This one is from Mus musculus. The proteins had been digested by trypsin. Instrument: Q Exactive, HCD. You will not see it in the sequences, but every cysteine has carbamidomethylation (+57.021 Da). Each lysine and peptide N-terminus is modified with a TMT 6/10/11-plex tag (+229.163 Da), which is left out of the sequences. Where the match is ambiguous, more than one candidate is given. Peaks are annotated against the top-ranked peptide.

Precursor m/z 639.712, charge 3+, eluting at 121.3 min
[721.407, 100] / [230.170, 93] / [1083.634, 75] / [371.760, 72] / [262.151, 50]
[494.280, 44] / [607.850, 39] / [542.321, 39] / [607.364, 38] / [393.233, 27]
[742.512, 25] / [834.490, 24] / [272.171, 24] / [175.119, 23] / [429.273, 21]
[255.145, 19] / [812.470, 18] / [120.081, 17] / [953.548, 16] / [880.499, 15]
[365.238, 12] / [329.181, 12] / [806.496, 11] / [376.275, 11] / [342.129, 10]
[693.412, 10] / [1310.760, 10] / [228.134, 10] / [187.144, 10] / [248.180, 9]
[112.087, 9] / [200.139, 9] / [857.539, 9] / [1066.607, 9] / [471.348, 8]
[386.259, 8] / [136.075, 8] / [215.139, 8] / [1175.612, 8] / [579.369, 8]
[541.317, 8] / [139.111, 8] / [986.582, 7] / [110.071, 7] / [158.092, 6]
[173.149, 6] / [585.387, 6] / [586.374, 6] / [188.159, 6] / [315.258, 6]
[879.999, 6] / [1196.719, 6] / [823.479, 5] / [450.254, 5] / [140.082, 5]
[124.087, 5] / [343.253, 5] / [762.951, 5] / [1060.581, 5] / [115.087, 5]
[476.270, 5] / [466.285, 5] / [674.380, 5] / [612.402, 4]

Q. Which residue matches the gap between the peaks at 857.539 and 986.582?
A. A difference of 129.043 is observed; it matches glutamate (E), residue mass 129.043.

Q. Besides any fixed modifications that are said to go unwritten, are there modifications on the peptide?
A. None.

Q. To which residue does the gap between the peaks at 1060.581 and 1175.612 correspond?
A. The residue matching the gap of 115.031 is aspartate (D), residue mass 115.027.

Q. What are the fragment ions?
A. 175.119 (y1 +R), 272.171 (y2 +P), 742.512 (y4 +LK), 371.760 (y4²⁺), 857.539 (y5 +D), 429.273 (y5²⁺), 986.582 (y6 +E), 1083.634 (y7 +P), 542.321 (y7²⁺), 1196.719 (y8 +I), 1310.760 (y9 +N), 762.951 (y11²⁺ +TI), 393.233 (b1 +Y), 494.280 (b2 +T), 607.364 (b3 +I), 721.407 (b4 +N), 834.490 (b5 +I), 1060.581 (b7 +PE), 1175.612 (b8 +D), 823.479 (b10²⁺ +LK), 158.092 (y1-NH3), 255.145 (y2-NH3), 612.402 (y3-NH3), 1066.607 (y7-NH3), 476.270 (b2-H2O), 365.238 (a1), 466.285 (a2), 579.369 (a3), 693.412 (a4), 806.496 (a5), 187.144 (internal TI-CO), 200.139 (internal IN-CO), 215.139 (internal TI), 228.134 (internal IN), 329.181 (internal TIN), 342.129 (internal PED), 471.348 (internal LK), 586.374 (internal DLK), 812.470 (internal PEDLK), 112.087 (immonium R-NH3), 136.075 (immonium Y), 230.170 (tag ion)

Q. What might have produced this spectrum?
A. YTINIPEDLKPR (0.99)

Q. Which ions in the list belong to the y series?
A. y1, y2, y4, y5, y6, y7, y8, y9 and y11.